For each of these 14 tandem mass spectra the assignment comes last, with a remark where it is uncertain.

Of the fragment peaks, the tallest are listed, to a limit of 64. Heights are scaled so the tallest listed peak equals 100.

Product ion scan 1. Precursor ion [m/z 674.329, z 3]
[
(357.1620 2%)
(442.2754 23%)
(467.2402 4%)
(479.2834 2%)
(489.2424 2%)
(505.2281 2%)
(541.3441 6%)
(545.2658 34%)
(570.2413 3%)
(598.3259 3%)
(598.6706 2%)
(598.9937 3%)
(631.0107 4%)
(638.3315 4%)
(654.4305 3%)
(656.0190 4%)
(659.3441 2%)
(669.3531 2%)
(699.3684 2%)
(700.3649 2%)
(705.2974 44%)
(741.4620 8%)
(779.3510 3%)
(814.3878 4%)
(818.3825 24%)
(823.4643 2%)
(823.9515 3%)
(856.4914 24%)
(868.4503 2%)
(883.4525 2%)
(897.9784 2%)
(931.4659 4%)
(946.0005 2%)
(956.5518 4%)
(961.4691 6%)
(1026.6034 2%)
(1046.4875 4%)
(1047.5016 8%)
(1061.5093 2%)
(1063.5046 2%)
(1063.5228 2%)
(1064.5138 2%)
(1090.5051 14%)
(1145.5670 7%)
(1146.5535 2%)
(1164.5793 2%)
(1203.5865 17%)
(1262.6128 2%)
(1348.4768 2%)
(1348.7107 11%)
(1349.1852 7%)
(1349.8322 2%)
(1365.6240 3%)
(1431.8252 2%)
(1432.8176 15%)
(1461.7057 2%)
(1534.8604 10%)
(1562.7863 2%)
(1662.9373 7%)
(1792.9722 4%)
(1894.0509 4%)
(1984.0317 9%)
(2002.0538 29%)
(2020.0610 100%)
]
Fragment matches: nothing assigned
Call: not identified

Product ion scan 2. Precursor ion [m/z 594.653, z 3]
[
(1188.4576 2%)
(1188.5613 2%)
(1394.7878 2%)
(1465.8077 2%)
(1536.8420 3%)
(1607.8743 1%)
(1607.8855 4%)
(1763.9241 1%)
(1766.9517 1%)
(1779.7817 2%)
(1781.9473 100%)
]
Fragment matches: [(1394.79, "y11"), (1465.81, "y12"), (1536.84, "y13"), (1607.89, "y14"), (1781.95, "parent")]
Call: SSAAAHTEK(hib)TQIRPAK
Match probability: 35%
Other contenders: another sequence or form [65%]

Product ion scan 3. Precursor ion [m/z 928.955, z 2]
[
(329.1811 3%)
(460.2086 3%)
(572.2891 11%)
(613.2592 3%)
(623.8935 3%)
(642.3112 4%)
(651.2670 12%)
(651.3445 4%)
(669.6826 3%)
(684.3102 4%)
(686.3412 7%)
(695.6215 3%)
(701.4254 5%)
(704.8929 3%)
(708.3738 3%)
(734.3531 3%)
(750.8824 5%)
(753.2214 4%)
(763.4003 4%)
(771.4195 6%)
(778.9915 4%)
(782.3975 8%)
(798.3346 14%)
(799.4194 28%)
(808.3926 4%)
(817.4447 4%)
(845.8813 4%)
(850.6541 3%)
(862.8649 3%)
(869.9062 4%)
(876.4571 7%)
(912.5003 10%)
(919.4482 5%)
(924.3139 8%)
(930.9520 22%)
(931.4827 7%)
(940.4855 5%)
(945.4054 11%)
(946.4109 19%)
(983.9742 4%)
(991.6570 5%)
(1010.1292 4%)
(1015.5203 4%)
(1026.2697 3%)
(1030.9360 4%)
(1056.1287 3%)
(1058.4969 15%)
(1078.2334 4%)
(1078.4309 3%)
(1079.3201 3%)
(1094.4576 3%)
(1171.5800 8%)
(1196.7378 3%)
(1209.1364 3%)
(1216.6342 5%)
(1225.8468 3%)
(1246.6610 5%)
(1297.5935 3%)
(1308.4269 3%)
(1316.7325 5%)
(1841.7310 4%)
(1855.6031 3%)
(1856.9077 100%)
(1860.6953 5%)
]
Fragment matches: [(651.27, "y5"), (798.33, "y6"), (945.41, "y7"), (1058.50, "y8"), (1171.58, "y9"), (572.29, "b4"), (686.34, "b5"), (799.42, "b6"), (912.50, "b7"), (782.40, "b6-17"), (771.42, "a6"), (1856.91, "parent")]
Call: LEDK(hib)NLIFFC(cam)QMGR
Match probability: 40%
Other contenders: another sequence or form [60%]

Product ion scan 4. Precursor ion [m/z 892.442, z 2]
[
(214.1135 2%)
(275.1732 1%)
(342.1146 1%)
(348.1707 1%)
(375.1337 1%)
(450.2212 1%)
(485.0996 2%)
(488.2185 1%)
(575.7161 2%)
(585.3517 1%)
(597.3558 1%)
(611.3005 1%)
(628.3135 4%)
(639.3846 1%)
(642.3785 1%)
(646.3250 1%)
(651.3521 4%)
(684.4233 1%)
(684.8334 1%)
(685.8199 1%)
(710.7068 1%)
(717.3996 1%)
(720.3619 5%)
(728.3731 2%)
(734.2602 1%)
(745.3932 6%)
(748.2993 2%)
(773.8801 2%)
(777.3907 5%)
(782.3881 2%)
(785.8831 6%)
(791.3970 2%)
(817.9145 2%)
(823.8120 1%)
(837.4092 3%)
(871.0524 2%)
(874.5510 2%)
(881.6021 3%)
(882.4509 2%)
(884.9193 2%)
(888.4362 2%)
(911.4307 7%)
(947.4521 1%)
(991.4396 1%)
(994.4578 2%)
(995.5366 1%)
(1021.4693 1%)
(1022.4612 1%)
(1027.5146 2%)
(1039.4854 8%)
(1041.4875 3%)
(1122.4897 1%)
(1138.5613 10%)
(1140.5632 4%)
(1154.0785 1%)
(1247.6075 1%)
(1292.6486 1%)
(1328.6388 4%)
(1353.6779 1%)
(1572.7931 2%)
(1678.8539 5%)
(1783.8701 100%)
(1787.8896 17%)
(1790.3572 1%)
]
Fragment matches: [(275.17, "y2"), (651.35, "y5"), (782.39, "y6"), (911.43, "y7"), (1039.49, "y8"), (1138.56, "y9"), (720.36, "y11^2+"), (785.88, "y12^2+"), (646.33, "b5"), (745.39, "b6"), (1021.47, "y8-18"), (1022.46, "y8-17"), (628.31, "b5-18"), (728.37, "b6-17"), (717.40, "a6"), (1783.87, "parent"), (375.13, "int. EMN"), (488.22, "int. VQEM")]
Call: NVMSK(hib)VQEMNYVQK
Match probability: 85%
Other contenders: another sequence or form [15%]

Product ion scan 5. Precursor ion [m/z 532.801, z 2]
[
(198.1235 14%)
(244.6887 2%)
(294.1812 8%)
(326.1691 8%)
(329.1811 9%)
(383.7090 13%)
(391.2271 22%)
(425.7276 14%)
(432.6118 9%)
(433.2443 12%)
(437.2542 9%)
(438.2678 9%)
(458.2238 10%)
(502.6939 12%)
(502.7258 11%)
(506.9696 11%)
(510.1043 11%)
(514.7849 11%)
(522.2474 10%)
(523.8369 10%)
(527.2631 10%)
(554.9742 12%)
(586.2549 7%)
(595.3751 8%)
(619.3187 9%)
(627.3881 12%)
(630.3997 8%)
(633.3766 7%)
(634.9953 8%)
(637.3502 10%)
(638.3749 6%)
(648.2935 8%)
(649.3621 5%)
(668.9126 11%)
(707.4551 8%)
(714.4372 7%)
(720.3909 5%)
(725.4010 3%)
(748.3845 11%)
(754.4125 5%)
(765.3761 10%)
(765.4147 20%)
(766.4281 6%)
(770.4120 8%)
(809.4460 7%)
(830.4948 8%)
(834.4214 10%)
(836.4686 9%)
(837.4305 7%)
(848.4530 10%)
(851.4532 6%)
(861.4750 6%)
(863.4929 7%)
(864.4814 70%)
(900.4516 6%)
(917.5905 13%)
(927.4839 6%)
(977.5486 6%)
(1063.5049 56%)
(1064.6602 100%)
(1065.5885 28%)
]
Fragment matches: [(294.18, "y2"), (637.35, "y4"), (765.41, "y5"), (864.48, "y6"), (748.38, "y5-17")]
Call: SIVQEK(hib)FK
Match probability: 85%
Other contenders: another sequence or form [15%]

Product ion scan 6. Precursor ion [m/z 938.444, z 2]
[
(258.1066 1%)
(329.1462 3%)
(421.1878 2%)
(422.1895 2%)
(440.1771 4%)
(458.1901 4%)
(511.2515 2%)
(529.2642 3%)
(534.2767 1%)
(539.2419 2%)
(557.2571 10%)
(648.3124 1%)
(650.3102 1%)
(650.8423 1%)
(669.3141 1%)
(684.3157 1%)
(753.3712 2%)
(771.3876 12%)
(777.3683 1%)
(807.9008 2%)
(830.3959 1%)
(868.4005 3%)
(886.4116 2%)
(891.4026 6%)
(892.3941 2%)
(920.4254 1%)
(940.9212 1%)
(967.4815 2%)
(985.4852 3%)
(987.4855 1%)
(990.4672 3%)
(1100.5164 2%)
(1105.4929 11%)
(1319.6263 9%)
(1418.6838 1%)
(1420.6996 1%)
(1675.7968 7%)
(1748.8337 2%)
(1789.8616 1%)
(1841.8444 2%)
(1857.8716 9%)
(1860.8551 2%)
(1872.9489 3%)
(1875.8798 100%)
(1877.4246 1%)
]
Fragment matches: [(421.19, "y3"), (534.28, "y4"), (648.31, "y5"), (891.40, "y7"), (990.47, "y8"), (1105.49, "y9"), (1319.63, "y10"), (1418.68, "y11"), (1675.80, "y13"), (329.15, "b3"), (458.19, "b4"), (557.26, "b5"), (771.39, "b6"), (886.41, "b7"), (985.49, "b8"), (1100.52, "b9"), (440.18, "b4-18"), (539.24, "b5-18"), (753.37, "b6-18"), (868.40, "b7-18"), (967.48, "b8-18"), (529.26, "a5"), (1875.88, "parent")]
Call: EAQEVK(hib)DVDQNLMDR
Match probability: 90%

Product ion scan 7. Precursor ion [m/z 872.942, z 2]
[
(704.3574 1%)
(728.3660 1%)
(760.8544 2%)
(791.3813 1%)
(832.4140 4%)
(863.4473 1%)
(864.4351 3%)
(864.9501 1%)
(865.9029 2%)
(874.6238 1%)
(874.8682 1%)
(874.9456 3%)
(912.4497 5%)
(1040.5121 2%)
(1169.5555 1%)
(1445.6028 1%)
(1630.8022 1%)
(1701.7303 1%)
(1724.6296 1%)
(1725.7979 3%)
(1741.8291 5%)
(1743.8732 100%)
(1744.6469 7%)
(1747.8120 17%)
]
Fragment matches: [(728.37, "y6"), (912.45, "y8"), (1040.51, "y9"), (1169.56, "y10"), (704.36, "b5"), (832.41, "b6")]
Call: NLFK(lac)EQPSTFAYAR via the M+1 peak
Match probability: 40%
Other contenders: another sequence or form [60%]

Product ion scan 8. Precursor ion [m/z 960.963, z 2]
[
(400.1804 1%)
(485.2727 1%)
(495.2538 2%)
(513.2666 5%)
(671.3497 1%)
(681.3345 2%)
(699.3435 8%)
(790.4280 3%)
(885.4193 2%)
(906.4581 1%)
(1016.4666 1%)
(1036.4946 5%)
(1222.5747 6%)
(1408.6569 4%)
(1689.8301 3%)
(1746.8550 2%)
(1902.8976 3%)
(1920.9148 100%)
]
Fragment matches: [(790.43, "y7"), (1036.49, "y9"), (1222.57, "y10"), (1408.66, "y11"), (1689.83, "y14"), (1746.86, "y15"), (400.18, "b5"), (513.27, "b6"), (699.34, "b7"), (885.42, "b8"), (1016.47, "b9"), (495.25, "b6-18"), (681.33, "b7-18"), (485.27, "a6"), (671.35, "a7"), (1920.91, "parent")]
Call: SSGPALWWMN(deam)GSGK(lac)EIK
Match probability: 40%
Other contenders: another sequence or form [60%]

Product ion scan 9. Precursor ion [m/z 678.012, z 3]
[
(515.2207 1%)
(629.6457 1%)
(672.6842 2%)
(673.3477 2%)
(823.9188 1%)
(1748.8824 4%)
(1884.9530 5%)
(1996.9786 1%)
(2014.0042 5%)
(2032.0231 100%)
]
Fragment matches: [(823.92, "y12^2+"), (1884.95, "y14"), (515.22, "b4"), (2032.02, "parent")]
Call: FHTEVHWHEAHK(hib)FLK
Match probability: 25%
Other contenders: FHTEVHWHEAHKFLK(hib) [5%]; another sequence or form [70%]

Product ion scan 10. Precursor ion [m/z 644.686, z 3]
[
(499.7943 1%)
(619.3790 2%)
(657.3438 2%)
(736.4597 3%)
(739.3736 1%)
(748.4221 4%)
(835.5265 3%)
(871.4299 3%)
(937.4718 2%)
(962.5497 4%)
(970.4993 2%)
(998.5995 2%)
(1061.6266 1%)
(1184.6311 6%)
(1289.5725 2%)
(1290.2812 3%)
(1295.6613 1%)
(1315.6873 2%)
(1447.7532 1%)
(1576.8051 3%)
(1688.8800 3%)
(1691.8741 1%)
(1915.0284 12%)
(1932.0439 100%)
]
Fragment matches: [(619.38, "y5"), (748.42, "y6"), (962.55, "y7"), (1061.63, "y8"), (871.43, "b7"), (970.50, "b8"), (1184.63, "b9"), (657.34, "b10^2+"), (1688.88, "b13"), (1295.66, "b10-18"), (1932.04, "parent")]
Call: KIEHSFEVK(hib)EYVLPK
Match probability: 40%
Other contenders: another sequence or form [60%]

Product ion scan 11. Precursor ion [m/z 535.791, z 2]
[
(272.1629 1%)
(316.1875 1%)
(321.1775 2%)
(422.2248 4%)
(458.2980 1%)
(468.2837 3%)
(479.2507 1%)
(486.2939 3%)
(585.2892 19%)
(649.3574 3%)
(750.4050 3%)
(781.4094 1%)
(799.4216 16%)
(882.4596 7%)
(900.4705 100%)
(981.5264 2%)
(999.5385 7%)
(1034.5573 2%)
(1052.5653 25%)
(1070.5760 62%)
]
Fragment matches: [(321.18, "y3"), (422.22, "y4"), (585.29, "y5"), (799.42, "y6"), (900.47, "y7"), (999.54, "y8"), (272.16, "b3"), (486.29, "b4"), (649.36, "b5"), (750.41, "b6"), (781.41, "y6-18"), (882.46, "y7-18"), (981.53, "y8-18"), (468.28, "b4-18"), (458.30, "a4"), (1070.58, "parent"), (316.19, "int. TK(hib)"), (479.25, "int. TK(hib)Y")]
Call: AVTK(hib)YTSSK
Match probability: 90%

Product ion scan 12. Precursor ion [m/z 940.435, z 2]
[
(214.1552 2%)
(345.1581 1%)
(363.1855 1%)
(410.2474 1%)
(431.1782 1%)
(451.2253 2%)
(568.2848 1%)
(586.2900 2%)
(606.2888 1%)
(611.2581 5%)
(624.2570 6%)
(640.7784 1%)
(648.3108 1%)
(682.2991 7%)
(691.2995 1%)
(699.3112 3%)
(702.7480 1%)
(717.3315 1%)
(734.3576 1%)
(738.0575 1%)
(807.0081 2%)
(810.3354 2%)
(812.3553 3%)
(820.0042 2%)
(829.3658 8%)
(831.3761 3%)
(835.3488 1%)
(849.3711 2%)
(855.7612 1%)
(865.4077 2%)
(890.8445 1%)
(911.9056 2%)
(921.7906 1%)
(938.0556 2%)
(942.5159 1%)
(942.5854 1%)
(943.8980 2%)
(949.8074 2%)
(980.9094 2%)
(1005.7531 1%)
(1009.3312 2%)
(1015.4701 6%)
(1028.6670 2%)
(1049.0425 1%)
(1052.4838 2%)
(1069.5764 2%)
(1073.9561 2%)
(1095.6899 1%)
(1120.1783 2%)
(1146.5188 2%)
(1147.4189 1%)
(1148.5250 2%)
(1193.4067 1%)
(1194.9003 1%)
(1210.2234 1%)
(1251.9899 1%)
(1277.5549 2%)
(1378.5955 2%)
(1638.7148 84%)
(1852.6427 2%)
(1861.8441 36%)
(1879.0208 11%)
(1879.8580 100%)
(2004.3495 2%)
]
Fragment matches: [(451.23, "y3"), (611.26, "y4"), (682.30, "y5"), (829.37, "y6"), (1015.47, "y7"), (1146.52, "y8"), (1277.55, "y9"), (1378.60, "y10"), (1638.71, "y12"), (734.36, "b6"), (865.41, "b7"), (586.29, "b5-17"), (717.33, "b6-17"), (214.16, "a2"), (1879.86, "parent"), (624.26, "int. PYTMM")]
Call: QIPYTMMK(cm)FAC(cam)FER
Match probability: 75%
Other contenders: another sequence or form [25%]

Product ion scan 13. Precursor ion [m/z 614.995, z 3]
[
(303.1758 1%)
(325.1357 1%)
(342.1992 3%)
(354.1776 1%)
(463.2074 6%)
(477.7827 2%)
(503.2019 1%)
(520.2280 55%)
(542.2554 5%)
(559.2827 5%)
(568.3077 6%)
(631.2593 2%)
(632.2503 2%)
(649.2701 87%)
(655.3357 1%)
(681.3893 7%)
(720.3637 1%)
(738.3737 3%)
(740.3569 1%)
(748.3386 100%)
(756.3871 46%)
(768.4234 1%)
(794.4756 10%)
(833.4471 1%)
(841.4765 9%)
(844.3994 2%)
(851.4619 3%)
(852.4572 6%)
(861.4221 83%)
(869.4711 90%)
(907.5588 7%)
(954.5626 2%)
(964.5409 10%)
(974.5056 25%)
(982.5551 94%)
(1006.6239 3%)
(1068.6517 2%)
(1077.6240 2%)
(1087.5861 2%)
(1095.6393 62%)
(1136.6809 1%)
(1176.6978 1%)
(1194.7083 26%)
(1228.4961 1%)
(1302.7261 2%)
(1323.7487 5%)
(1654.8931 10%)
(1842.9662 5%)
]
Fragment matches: [(303.18, "y2"), (463.21, "y3"), (520.23, "y4"), (649.27, "y5"), (325.14, "y5^2+"), (748.34, "y6"), (861.42, "y7"), (974.51, "y8"), (1087.59, "y9"), (1654.89, "y13"), (542.26, "b5"), (756.39, "b6"), (869.47, "b7"), (982.56, "b8"), (1095.64, "b9"), (1194.71, "b10"), (1323.75, "b11"), (503.20, "y4-17"), (631.26, "y5-18"), (632.25, "y5-17"), (844.40, "y7-17"), (738.37, "b6-18"), (851.46, "b7-18"), (964.54, "b8-18"), (1077.62, "b9-18"), (1176.70, "b10-18"), (841.48, "a7"), (954.56, "a8"), (1842.97, "parent"), (342.20, "int. IVE"), (354.18, "int. PQQ"), (568.31, "int. PQQK(hib)"), (681.39, "int. PQQK(hib)L"), (794.48, "int. PQQK(hib)LI")]
Call: TSPQQK(hib)LIIVEGC(cam)QR
Match probability: 90%

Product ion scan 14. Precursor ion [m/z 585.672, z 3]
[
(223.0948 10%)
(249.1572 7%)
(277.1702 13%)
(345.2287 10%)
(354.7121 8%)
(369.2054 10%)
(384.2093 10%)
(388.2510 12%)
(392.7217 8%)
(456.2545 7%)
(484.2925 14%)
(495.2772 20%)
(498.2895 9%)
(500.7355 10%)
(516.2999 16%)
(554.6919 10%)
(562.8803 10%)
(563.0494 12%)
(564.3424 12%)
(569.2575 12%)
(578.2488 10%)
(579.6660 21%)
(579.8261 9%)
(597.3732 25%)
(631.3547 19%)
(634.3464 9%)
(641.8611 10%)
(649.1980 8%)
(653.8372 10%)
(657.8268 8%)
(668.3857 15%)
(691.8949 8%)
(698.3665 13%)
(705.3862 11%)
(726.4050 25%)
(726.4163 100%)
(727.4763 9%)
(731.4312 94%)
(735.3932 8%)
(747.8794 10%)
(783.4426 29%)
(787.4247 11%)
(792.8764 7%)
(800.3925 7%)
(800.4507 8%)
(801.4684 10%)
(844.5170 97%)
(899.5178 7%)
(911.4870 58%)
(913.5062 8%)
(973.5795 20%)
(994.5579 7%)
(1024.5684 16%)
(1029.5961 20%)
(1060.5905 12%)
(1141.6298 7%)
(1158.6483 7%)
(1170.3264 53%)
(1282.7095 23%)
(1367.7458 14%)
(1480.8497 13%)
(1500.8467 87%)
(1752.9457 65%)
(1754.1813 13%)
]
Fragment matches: [(388.25, "y4"), (731.43, "y6"), (844.52, "y7"), (1029.60, "y9"), (1158.65, "y10"), (579.83, "y10^2+"), (484.29, "b4"), (597.37, "b5"), (726.42, "b6"), (783.44, "b7"), (911.49, "b8"), (456.25, "b8^2+"), (1024.57, "b9"), (1367.75, "b11"), (1480.85, "b12"), (1141.63, "y10-17"), (354.71, "b6-18^2+"), (579.67, "parent-18^3+")]
Call: RVVELEGQLK(hib)ELGAK
Match probability: 85%
Other contenders: another sequence or form [15%]

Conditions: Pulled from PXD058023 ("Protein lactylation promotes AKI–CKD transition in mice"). Sample origin: Mus musculus. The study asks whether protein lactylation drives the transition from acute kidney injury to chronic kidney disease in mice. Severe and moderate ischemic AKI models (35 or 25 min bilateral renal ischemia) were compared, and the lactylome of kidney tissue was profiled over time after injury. Kidney tissue ground in liquid nitrogen and lysed in 8 M urea with deacetylase inhibitors (NAM, TSA). Proteins reduced with DTT, alkylated with iodoacetamide and digested with trypsin. Lactyl-lysine peptides enriched, analysed by LC-MS/MS on a timsTOF Pro. The digest was prepared with trypsin. The spectra were recorded on timsTOF Pro. The software merged each recognised isotope cluster into one peak at charge 1.